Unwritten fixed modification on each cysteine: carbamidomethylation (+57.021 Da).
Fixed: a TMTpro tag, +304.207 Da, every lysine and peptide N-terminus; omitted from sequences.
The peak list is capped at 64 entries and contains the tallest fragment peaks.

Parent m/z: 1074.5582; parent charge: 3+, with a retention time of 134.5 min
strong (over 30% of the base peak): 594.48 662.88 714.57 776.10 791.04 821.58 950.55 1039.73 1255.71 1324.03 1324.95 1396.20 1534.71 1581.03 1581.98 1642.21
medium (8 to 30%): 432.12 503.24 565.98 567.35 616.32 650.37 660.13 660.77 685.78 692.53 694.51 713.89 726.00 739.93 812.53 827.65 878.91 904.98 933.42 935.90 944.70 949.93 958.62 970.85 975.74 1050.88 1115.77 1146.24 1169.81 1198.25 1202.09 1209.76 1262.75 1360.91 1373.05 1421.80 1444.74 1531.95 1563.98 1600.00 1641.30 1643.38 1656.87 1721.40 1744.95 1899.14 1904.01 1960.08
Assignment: KFFVTSCYPCPGPNMNPIALGSR, very high, 99%
PTMs: only the fixed ones
Molecular formula: C132[13C]14H227N33[15N]4O38S3
Calculated mass: 3220.6481 Da
Mass error: +1.4 ppm
Protein's organism: Homo sapiens
Neutral mass: 3220.653 Da
Order not fixed by the main ion series: K1-V4, T5-S6, C7-Y8, P9-C10, P11-N14, N16-I18, L20-R23
Marked peaks: 503.24 = y5, 565.98 = b4++, 616.32 = y6 or b5++, 660.13 = b6++, 791.04 = y15++, 821.58 = b8++, 827.65 = y8, 958.62 = y9, 1169.81 = y11 or y21++, 1198.25 = b15++, 1209.76 = y12-NH3, 1324.03 = y13, 1324.95 = y13 13C, 1396.20 = b19++, 1581.03 = y15, 1642.21 = b8, 1643.38 = b8 13C, 1899.14 = b10, 1904.01 = y17

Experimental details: Taxonomy: Homo sapiens. Sample details: strain: HEK293T; material: cell lysate, soluble fraction after heating; treatment: thermal gradient 42-62 °C (PISA). The protein sample was treated with trypsin for digestion. The fragmentation method was CID, and the measurements were made on Orbitrap Eclipse. Fragment m/z values are accurate only to about 0.5.